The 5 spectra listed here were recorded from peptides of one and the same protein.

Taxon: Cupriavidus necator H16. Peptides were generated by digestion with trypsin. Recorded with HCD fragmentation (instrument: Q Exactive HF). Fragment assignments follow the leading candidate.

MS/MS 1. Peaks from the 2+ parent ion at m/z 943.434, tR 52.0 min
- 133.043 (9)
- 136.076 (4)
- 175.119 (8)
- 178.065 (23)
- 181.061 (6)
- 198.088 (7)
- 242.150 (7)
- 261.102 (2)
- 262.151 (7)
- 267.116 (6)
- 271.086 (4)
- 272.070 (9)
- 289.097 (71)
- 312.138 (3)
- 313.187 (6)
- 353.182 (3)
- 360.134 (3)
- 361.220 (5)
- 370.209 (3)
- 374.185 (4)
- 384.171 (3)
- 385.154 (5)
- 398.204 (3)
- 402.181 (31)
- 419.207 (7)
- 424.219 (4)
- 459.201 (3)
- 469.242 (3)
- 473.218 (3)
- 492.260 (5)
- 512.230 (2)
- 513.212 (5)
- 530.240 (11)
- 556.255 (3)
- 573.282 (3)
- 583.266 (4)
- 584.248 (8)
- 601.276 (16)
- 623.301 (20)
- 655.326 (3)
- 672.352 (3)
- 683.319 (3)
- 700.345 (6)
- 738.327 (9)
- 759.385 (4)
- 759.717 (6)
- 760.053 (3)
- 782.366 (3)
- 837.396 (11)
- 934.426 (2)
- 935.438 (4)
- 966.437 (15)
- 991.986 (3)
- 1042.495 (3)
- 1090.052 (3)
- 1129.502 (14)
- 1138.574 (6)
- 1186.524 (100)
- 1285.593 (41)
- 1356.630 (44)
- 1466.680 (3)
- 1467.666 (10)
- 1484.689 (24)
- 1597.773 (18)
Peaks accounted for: y1 +R 175.119; y2 +S 262.151; y3 +V 361.220; y4 +M 492.260; y5 +M 623.301; y6 +D 738.327; y7 +V 837.396; y8 +E 966.437; y9 +Y 1129.502; y10 +G 1186.524; y11 +V 1285.593; y12 +A 1356.630; y13 +Q 1484.689; y14 +L 1597.773; b2 +C(cam)Q 289.097; b3 +L 402.181; b4 +Q 530.240; b5 +A 601.276; b6 +V 700.345; y9-H2O++ 556.255; y13-H2O 1466.680; y13-NH3 1467.666; b2-H2O 271.086; b2-NH3 272.070; b3-H2O 384.171; b3-NH3 385.154; b4-H2O 512.230; b4-NH3 513.212; b5-H2O 583.266; b5-NH3 584.248; b6-NH3 683.319; a1 133.043; a2 261.102; a3 374.185; a5 573.282; a6 672.352; p-H2O++ 934.426; int(QL) 242.150; int(LQA) 313.187; int(QLQ) 370.209; Y immonium 136.076
Best candidate: C(cam)QLQAVGYEVDMMVSR (0.99)

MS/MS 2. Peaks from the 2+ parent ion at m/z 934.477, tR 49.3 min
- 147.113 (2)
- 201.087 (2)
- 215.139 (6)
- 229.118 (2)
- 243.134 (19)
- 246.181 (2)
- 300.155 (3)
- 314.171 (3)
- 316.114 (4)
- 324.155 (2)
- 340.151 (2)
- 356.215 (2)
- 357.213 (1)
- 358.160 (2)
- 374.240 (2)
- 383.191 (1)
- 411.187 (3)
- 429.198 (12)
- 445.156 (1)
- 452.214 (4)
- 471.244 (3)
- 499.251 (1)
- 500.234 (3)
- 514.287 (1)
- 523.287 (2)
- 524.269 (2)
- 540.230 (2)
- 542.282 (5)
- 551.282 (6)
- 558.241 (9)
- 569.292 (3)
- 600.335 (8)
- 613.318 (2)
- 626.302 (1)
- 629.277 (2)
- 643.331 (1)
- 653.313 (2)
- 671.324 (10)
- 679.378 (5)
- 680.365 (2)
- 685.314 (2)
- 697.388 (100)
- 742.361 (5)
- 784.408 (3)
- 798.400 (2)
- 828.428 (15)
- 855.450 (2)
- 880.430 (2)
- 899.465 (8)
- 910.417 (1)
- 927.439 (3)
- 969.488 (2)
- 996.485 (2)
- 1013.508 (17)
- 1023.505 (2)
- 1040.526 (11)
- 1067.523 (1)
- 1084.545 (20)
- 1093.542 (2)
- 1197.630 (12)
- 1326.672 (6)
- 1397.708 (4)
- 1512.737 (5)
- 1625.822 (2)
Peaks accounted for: y1 +K 147.113; y2 +V 246.181; y3 +Q 374.240; y5 +PE 600.335; y6 +P 697.388; y7 +M 828.428; y8 +A 899.465; y9 +N 1013.508; y10 +A 1084.545; y11 +L 1197.630; y12 +E 1326.672; y13 +A 1397.708; y14 +D 1512.737; y15 +I 1625.822; b2 +IE 243.134; b3 +I 356.215; b4 +D 471.244; b5 +A 542.282; b6 +E 671.324; b7 +L 784.408; b8 +A 855.450; b9 +N 969.488; b10 +A 1040.526; y3-NH3 357.213; y6-H2O 679.378; y6-NH3 680.365; y9-NH3 996.485; y10-NH3 1067.523; b5-H2O 524.269; b6-H2O 653.313; b10-NH3 1023.505; a2 215.139; a5 514.287; a6 643.331; int(AE) 201.087; int(ID) 229.118; int(IDA) 300.155; int(AEL) 314.171; int(DAE) 316.114; int(PPE) 324.155; int(EID-H2O) 340.151; int(EID) 358.160; int(EIDA) 429.198; int(PPEQ) 452.214; int(PPEQV) 551.282
Best candidate: IEIDAELANAMPPEQVK (0.99)

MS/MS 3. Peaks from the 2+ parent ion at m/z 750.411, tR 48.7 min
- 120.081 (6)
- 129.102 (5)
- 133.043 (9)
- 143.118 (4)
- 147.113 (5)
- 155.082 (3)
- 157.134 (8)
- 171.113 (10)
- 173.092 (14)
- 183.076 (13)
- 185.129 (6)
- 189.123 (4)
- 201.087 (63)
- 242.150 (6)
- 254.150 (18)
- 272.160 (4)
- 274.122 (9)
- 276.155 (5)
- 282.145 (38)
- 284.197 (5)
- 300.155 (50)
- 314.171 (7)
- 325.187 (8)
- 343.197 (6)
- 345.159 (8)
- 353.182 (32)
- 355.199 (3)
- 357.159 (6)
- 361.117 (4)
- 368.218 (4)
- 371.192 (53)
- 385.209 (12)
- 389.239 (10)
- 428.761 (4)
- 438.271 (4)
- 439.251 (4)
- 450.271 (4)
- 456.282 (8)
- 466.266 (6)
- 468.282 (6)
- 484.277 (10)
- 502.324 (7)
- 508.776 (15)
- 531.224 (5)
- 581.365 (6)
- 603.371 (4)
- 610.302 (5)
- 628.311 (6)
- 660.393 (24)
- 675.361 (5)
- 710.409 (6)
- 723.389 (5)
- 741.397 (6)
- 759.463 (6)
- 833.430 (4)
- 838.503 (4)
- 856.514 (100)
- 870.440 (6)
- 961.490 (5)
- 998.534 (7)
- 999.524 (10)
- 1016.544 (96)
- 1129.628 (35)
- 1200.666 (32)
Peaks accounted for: y1 +K 147.113; y2 +E 276.155; y3 +L 389.239; y4 +I 502.324; y5 +T 603.371; y6 +G 660.393; y7 +V 759.463; y8 +P 856.514; y8++ 428.761; y9 +C(cam) 1016.544; y9++ 508.776; y10 +I 1129.628; y11 +A 1200.666; b2 +EA 201.087; b3 +V 300.155; b4 +A 371.192; b5 +I 484.277; y1-H2O 129.102; y8-H2O 838.503; y9-H2O 998.534; y9-NH3 999.524; b2-H2O 183.076; b3-H2O 282.145; b4-H2O 353.182; b5-H2O 466.266; a2 173.092; a3 272.160; a4 343.197; a5 456.282; int(AV-CO) 143.118; int(AI-CO) 157.134; int(AV) 171.113; int(AI) 185.129; int(AVA) 242.150; int(PVG) 254.150; int(IC(cam)) 274.122; int(VAI) 284.197; int(AIC(cam)) 345.159; int(PVGT) 355.199; int(C(cam)PV) 357.159; int(PVGTI) 468.282; int(PVGTIL) 581.365; C(cam) immonium 133.043
Best candidate: EAVAIC(cam)PVGTILEK (0.99)

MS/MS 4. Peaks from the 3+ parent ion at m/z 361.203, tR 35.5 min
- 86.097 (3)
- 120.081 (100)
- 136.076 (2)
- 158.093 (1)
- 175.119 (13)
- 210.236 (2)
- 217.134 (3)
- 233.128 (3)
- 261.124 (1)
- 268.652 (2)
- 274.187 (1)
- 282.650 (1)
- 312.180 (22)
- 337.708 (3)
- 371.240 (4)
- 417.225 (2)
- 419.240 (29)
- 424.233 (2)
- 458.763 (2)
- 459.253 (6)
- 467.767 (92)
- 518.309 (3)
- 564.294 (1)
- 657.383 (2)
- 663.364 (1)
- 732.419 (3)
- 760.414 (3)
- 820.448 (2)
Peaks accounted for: y1 +R 175.119; y2 +V 274.187; y3 +P 371.240; y4 +F 518.309; y5++ +R 337.708; y6++ +Y 419.240; y7++ +P 467.767; y7+++ 312.180; b4 564.294; b4++ 282.650; y1-NH3 158.093; y5-NH3 657.383; y6-NH3 820.448; y7-NH3++ 459.253; a2 217.134; int(PY-CO) 233.128; int(PY) 261.124; int(PYR) 417.225; int(PYRFPV) 760.414; F immonium 120.081; Y immonium 136.076
Best candidate: FPYRFPVR (0.99)

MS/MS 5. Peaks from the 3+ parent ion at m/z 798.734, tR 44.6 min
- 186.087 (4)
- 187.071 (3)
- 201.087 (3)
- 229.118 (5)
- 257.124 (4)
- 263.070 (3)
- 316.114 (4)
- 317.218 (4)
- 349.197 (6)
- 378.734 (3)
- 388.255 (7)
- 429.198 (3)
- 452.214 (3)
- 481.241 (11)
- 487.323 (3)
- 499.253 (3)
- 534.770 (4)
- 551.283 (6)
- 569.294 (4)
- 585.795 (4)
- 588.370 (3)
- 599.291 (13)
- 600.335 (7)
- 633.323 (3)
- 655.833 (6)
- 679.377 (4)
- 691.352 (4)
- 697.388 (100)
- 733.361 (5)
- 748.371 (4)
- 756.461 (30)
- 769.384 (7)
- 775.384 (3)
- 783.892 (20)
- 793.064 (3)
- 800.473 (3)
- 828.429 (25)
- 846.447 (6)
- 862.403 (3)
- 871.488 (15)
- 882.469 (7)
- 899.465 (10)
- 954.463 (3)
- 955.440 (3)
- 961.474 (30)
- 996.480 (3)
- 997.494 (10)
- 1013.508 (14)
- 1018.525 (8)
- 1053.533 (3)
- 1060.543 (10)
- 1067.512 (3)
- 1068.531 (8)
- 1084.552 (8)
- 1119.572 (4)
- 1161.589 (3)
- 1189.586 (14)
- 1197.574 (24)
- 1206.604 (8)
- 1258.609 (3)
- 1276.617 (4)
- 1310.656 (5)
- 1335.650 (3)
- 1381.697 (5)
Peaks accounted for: y5 600.335; y6 +P 697.388; y6++ 349.197; y7 +M 828.429; y8 +A 899.465; y9 +N 1013.508; y10 +A 1084.552; b7 769.384; b8 +I 882.469; b9 +D 997.494; b9++ 499.253; b10 +A 1068.531; b10++ 534.770; b11 +E 1197.574; b11++ 599.291; b12 +L 1310.656; b12++ 655.833; b13 +A 1381.697; b13++ 691.352; b14++ +N 748.371; b15++ +A 783.892; y6-H2O 679.377; y9-NH3 996.480; y10-NH3 1067.512; b15-NH3++ 775.384; p-NH3+++ 793.064; int(AN) 186.087; int(DA) 187.071; int(AE) 201.087; int(ID) 229.118; int(ANA) 257.124; int(DAE) 316.114; int(EIDA) 429.198; int(PPEQ) 452.214; int(PPEQV) 551.283
Best candidate: GPESRIEIDAELANAMPPEQVK (0.99)

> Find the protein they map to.
NAD-reducing hydrogenase HoxS subunit gamma (hoxU, P22318).

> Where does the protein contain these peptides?
CQLQAVGYEVDMMVSR (106-121), FPYRFPVR (122-129), GPESRIEIDAELANAMPPEQVK (171-192), IEIDAELANAMPPEQVK (176-192), EAVAICPVGTILEK (193-206).

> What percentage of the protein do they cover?
26% coverage, from 60 of 234 residues.